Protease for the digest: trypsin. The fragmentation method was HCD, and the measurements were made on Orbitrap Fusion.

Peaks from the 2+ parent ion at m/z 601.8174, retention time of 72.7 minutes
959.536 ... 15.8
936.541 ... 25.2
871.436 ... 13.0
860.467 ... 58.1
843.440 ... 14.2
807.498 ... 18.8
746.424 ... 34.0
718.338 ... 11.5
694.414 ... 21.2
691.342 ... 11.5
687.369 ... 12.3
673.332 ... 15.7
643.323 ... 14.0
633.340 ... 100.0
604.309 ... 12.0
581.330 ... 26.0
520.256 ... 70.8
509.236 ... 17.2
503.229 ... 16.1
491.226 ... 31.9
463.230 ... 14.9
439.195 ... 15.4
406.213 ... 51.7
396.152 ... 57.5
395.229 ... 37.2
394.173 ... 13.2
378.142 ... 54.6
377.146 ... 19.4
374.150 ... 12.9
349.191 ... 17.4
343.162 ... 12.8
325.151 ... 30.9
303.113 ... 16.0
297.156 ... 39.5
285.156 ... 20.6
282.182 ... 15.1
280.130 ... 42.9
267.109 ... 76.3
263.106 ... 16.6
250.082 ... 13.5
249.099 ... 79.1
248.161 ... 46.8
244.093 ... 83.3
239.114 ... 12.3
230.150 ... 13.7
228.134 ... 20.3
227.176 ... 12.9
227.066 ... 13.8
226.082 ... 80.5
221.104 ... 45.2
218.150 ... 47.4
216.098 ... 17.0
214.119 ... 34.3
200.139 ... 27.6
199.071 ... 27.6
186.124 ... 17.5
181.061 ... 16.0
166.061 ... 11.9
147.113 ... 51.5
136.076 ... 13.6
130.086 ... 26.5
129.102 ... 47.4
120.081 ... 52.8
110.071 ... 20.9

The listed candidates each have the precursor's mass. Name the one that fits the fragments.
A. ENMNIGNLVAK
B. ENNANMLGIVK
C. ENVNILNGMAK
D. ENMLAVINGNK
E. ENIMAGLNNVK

Answer: C

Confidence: 0.90
Ion assignments:
129.102,y1-H2O
130.086,y1-NH3
147.113,y1
200.139,y2-H2O
216.098,a2
218.150,y2
226.082,b2-H2O
227.066,b2-NH3
244.093,b2
285.156,int LNG
303.113,int NGM
325.151,b3-H2O
343.162,b3
349.191,y3
374.150,int NGMA
406.213,y4
439.195,b4-H2O
503.229,y5-NH3
520.256,y5
633.340,y6
746.424,y7
843.440,y8-NH3
860.467,y8
959.536,y9
Likely interfering peptide: EHEIISVFTK [z=2] - y2 248.161, b2 267.109, y3 395.229, b3 396.152, b4 509.236, y5 581.330, y6 694.414, y7 807.498, y8 936.541